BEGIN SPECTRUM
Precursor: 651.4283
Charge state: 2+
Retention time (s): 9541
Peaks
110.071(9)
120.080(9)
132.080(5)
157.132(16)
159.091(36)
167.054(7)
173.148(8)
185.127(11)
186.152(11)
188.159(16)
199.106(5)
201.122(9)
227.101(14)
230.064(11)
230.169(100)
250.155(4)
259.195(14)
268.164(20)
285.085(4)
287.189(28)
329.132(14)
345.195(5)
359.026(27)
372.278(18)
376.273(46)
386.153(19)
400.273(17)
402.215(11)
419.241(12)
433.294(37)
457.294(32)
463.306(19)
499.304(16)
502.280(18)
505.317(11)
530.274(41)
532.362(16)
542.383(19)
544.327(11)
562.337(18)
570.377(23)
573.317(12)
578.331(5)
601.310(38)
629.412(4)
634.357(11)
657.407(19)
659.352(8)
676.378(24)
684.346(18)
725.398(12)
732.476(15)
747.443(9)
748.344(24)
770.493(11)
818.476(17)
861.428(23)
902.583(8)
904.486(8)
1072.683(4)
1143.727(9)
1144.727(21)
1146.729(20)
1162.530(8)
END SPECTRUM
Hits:
1. [TMT6plex]-GLGLSIVGK[TMT6plex], 0.99
Modified residues: a TMT 6/10/11-plex tag on the N-terminus and a TMT 6/10/11-plex tag on K9
Measured neutral mass: 1300.842 Da
Assignments: {"whole tag": 230.169, "a_1": 259.195, "b_1": 287.189, "a_2": 372.278, "y_1": 376.273, "b_2": 400.273, "y_2": 433.294, "b_3": 457.294, "y_3": 532.362, "a_4": 542.383, "b_4": 570.377, "a_5": 629.412, "b_5": 657.407, "y_5": 732.476, "b_6": 770.493, "y_7": 902.583}

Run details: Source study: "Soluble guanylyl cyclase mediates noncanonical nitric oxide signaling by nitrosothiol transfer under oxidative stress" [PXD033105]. Species listed for the study: Mus musculus and Rattus norvegicus. Proteins were cut into peptides with trypsin. Run on Q Exactive HF.